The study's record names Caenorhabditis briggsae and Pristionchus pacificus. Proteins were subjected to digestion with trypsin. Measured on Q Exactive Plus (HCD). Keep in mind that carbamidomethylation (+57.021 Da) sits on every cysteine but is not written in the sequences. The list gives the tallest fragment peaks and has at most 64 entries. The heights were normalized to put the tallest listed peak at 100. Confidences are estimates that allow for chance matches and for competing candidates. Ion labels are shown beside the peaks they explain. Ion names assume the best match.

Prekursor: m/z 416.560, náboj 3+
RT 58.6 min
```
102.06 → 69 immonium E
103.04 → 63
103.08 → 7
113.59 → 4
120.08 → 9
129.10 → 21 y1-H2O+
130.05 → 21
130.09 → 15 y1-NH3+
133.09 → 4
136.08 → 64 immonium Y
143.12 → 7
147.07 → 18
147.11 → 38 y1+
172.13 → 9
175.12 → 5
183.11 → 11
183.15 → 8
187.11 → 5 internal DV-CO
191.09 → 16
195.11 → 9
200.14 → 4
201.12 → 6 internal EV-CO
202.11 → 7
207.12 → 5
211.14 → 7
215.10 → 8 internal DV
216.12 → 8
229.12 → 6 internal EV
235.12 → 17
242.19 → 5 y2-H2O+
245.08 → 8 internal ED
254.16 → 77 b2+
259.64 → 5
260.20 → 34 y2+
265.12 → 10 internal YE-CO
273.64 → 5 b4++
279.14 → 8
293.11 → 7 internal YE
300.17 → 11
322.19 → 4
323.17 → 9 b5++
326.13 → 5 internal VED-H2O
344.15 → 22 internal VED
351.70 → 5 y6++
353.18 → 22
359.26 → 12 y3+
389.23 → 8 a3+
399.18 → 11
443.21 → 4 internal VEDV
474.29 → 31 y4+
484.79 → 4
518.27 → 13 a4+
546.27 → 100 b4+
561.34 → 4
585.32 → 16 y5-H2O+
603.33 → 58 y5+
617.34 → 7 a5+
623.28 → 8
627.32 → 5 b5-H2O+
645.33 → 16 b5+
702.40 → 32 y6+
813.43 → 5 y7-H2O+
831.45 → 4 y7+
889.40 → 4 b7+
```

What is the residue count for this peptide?
Residues: 10.

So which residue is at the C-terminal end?
K (lysine).

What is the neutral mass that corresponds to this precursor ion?
The calculation (m/z − 1.00728) × 3 returns 1246.658 Da.

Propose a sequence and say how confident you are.
RPYEVEDVLK, probability 99%

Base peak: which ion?
m/z 546.27 corresponds to b4+, i.e. the first 4 residues (RPYE), charge 1+.